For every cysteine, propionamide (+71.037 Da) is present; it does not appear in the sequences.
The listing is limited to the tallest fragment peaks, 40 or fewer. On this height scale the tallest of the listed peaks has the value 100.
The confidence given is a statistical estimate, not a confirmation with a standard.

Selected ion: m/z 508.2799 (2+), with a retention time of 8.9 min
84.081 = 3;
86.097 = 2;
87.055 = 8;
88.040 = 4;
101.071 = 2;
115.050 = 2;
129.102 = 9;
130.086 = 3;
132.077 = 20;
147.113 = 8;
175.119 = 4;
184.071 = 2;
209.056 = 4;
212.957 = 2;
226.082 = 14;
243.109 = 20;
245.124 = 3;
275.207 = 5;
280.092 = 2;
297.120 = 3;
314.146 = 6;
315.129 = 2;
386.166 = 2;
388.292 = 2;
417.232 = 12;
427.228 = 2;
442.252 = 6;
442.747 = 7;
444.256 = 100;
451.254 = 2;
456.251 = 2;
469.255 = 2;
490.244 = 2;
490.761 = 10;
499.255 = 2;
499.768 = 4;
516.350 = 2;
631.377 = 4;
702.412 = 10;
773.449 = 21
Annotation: y1 +K at 147.11; y2 +K at 275.21; y3 +I at 388.29; y4 +Q at 516.35; y5 +D at 631.38; y6 +A at 702.41; y7 +A at 773.45; y8 2+ +Q at 451.25; b2 +NQ at 243.11; b3 +A at 314.15; y1-H2O at 129.10; y1-NH3 at 130.09; y8-H2O 2+ at 442.25; y8-NH3 2+ at 442.75; b2-NH3 at 226.08; b3-NH3 at 297.12; a1 at 87.06; parent-NH3 2+ at 499.77; int ADQ at 315.13; int QAAD at 386.17; immonium K-NH3 at 84.08; immonium L/I at 86.10; immonium D at 88.04; immonium Q at 101.07
Top candidate: NQAADQIKK
Posterior probability: 0.99
Other contenders: n/a
Intensity explained: 47% | Backbone bonds with an ion: 8 of 8 | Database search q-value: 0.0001 | Measured neutral mass: 1014.545 Da | Order not fixed by the main ion series: none

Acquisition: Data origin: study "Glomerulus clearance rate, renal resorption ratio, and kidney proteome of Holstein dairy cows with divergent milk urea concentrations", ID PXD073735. Biological source: Bos taurus. Sample details: strain: German Holstein; material: kidney cortex and medulla; medium: total mixed ration, 15% crude protein. Protein digestion was performed with trypsin. Acquisition instrument: Q Exactive HF.